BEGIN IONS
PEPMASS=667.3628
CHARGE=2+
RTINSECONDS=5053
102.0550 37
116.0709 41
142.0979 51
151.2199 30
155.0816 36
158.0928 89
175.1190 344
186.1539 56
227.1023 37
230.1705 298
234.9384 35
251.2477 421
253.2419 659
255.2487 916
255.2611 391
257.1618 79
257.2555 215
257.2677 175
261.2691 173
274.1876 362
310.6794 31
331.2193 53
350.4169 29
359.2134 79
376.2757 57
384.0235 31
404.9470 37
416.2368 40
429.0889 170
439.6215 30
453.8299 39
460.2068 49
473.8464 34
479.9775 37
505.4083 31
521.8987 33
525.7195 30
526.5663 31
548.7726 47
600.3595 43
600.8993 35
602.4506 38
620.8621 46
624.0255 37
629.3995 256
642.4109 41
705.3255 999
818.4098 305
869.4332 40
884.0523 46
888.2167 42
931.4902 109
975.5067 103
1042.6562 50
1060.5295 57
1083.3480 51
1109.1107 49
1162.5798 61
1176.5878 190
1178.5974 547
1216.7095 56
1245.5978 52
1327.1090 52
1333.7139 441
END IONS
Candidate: [TMT6plex]-EGSSDIIEVR
Certainty: confident, 99%
Runners-up: n/a
Modifications: a TMT 6/10/11-plex tag on the N-terminus; Elemental formula: C53[13C]4H97N14[15N]O21; Monoisotopic mass: 1332.7088 Da; Precursor error: +1.7 ppm; Intensity explained: 40%; Organism: Cyprinodon variegatus; Order not shown by the fragments: S3-D5
Interpreted peaks:
  102.0550 imm E
  158.0928 y1-NH3
  175.1190 y1
  230.1705 cleaved tag
  257.1618 y2-NH3
  274.1876 y2
  331.2193 a1
  359.2134 b1
  416.2368 b2
  629.3995 y5
  705.3255 b5
  818.4098 b6
  931.4902 b7
  975.5067 y9
  1060.5295 b8
  1333.7139 p

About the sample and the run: The biological source of the sample is Cyprinodon variegatus. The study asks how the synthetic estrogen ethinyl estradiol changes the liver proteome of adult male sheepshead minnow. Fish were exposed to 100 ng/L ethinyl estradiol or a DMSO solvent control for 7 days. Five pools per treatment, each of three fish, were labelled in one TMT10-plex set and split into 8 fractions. Sample details: run type: fraction series; material: liver; sex: male; TMT mix: 5 ethinyl estradiol 100 ng/L pools and 5 solvent control (DMSO) pools; time: 7 days exposure. Protease for the digest: trypsin. Spectra were acquired on LTQ Orbitrap Elite.